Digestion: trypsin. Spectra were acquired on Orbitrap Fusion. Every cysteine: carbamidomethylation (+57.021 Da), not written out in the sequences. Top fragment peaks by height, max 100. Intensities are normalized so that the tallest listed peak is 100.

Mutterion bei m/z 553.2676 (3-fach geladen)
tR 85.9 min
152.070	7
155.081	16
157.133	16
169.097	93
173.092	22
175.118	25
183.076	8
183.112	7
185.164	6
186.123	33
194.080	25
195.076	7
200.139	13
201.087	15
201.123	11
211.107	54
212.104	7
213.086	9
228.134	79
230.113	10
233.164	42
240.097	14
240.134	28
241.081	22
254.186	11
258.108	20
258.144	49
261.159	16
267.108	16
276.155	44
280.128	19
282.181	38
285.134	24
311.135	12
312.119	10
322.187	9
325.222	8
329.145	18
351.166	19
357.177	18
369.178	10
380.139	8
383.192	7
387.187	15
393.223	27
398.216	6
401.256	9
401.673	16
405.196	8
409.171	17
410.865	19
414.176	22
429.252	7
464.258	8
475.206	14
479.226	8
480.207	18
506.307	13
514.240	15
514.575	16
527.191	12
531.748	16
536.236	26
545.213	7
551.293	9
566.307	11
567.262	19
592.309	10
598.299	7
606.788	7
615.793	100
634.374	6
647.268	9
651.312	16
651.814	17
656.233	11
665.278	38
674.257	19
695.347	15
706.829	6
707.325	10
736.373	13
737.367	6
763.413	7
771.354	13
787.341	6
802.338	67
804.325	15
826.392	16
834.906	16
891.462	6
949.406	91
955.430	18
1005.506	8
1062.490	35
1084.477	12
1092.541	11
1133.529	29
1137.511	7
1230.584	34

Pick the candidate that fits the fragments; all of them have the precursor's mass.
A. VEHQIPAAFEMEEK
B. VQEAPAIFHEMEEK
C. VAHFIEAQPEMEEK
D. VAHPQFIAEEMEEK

Candidate B: VQEAPAIFHEMEEK. The b and y ions that match come to 4 for A, 17 for B, 4 for C and 4 for D.

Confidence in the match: secure, 99%
Annotation: 276.155 (y2), 405.196 (y3), 536.236 (y4), 665.278 (y5), 802.338 (y6), 401.673 (y6(2+)), 949.406 (y7), 475.206 (y7(2+)), 1062.490 (y8), 531.748 (y8(2+)), 1133.529 (y9), 567.262 (y9(2+)), 1230.584 (y10), 615.793 (y10(2+)), 651.312 (y11(2+)), 228.134 (b2), 357.177 (b3), 258.144 (y2-18), 387.187 (y3-18), 647.268 (y5-18), 606.788 (y10-18(2+)), 706.829 (y12-18(2+)), 707.325 (y12-17(2+)), 771.354 (y13-17(2+)), 211.107 (b2-17), 200.139 (a2), 169.097 (int AP), 173.092 (int EA-28), 183.076 (int EA-18), 201.087 (int EA), 230.113 (int QE-28), 240.097 (int QE-18), 240.134 (int APA), 258.108 (int QE), 267.108 (int HE), 282.181 (int PAI), 285.134 (int FH), 311.135 (int QEA-18), 329.145 (int QEA), 369.178 (int EAPA), 398.216 (int IFH), 414.176 (int FHE), 429.252 (int PAIF), 527.191 (int HEME), 545.213 (int FHEM), 566.307 (int PAIFH), 695.347 (int PAIFHE), 651.814 (y11(2+) iso1)
Likely co-fragmented peptide: FLVGKPGLDGHSNGAEQIAFR (4+), giving 175.118 (y1), 261.159 (b2), 322.187 (y2), 393.223 (y3), 506.307 (y4), 891.462 (y8), 1005.506 (y9), 1092.541 (y10)